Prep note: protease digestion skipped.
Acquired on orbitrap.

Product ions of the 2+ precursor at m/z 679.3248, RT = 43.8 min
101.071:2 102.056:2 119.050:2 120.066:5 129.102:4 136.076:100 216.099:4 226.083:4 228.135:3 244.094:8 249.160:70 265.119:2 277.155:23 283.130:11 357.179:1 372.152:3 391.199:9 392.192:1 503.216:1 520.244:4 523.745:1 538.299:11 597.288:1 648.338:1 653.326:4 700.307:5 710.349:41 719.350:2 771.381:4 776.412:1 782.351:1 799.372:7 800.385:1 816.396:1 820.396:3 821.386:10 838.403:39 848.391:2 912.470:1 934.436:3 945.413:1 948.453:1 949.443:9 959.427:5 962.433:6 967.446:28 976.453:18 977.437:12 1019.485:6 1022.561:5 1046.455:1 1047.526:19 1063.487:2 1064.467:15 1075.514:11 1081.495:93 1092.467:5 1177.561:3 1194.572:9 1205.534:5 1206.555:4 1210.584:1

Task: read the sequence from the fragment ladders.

Precursor (2+) at m/z 679.3248: neutral mass 1356.635 Da.

Series: y; read from: C-terminus; start: water plus a proton (19.018):
y1 120.066: +101.048 = T
y2 283.130: +163.064 = Y
y4 538.299: +255.169 = a gap, perhaps R + V
y5 653.326: +115.027 = D
y6 710.349: +57.023 = G
y7 838.403: +128.054 = Q
y8 967.446: +129.043 = E
y9 1081.495: +114.049 = N
y10 1194.572: +113.077 = L/I
From the end of the y ladder to the whole peptide (MH+): 163.07 = Y

b ions, from the N-terminus, starting at a proton (1.007):
b2 277.155: +276.148 = a gap, perhaps L/I + Y
b3 391.199: +114.044 = N
b4 520.244: +129.045 = E
b(n) 976.453: +456.209 = residues left unassigned
b(n) 1075.514: +99.061 = V
Gap between the last b ion and the whole peptide (MH+, less water): 264.12 = a gap, perhaps T + Y

Joining the ladders at b 976.453 and y 538.299: 156.10 = R

Matched peptide: YLNEQGDRVYT. Calculated mass: 1356.631 Da. The steps do not tell L from I, so the letters chosen there are not shown by the ladders.

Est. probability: 0.99
Assignments:
* 120.066 = y1
* 283.130 = y2
* 538.299 = y4
* 653.326 = y5
* 710.349 = y6
* 838.403 = y7
* 967.446 = y8
* 1081.495 = y9
* 1194.572 = y10
* 277.155 = b2
* 391.199 = b3
* 520.244 = b4
* 976.453 = b8
* 1075.514 = b9
* 102.056 = y1-H2O
* 265.119 = y2-H2O
* 820.396 = y7-H2O
* 821.386 = y7-NH3
* 949.443 = y8-H2O
* 1063.487 = y9-H2O
* 1064.467 = y9-NH3
* 1177.561 = y10-NH3
* 503.216 = b4-NH3
* 959.427 = b8-NH3
* 249.160 = a2
* 948.453 = a8
* 1047.526 = a9
* 216.099 = internal NE-CO
* 226.083 = internal NE-H2O
* 228.135 = internal LN
* 244.094 = internal NE
* 357.179 = internal LNE
* 372.152 = internal NEQ
* 101.071 = imm(Q)
* 136.076 = imm(Y)